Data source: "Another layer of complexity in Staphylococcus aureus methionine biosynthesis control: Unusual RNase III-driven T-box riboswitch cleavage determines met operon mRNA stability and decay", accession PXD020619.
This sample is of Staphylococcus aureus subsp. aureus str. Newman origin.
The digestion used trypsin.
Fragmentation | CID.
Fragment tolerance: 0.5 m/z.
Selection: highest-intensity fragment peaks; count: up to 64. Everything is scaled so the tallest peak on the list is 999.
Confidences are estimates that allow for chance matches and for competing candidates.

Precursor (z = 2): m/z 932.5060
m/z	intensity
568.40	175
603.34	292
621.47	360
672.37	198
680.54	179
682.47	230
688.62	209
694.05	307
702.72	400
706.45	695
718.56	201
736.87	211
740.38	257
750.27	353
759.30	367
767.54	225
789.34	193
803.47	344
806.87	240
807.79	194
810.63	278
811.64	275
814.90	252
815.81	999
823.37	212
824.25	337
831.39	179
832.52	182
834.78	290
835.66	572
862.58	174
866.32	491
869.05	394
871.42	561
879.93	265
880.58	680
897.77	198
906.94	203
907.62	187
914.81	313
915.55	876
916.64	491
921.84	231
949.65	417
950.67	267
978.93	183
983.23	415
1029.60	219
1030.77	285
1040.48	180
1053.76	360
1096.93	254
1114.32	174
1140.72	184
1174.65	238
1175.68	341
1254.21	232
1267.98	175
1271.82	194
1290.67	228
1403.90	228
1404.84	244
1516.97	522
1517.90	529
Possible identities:
1. TIK[Label:13C(6)15N(2)]ELIENPEDLLLES	0.99
Chemical formula: C76[13C]6H138N16[15N]2O30 | Explained intensity: 30% | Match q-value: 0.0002 | From protein: Dihydrolipoyllysine-residue succinyltransferase component of 2-oxoglutarate dehydrogenase complex (odhB, Q99U75) | Protein positions: 407-422 | Precursor neutral mass: 1862.997 Da | Order not shown by the fragments: T1-L5, P9-E10, L14-S16
Fragment matches: {"688.62": "b6-H2O+", "706.45": "b6+", "835.66": "b7+", "915.55": "y8+", "916.64": "y8+ 13C", "949.65": "b8+", "950.67": "b8+ 13C", "1029.60": "y9+", "1175.68": "b10+", "1271.82": "y11+", "1290.67": "b11+", "1403.90": "b12+", "1404.84": "b12+ 13C", "1516.97": "b13+", "1517.90": "b13+ 13C"}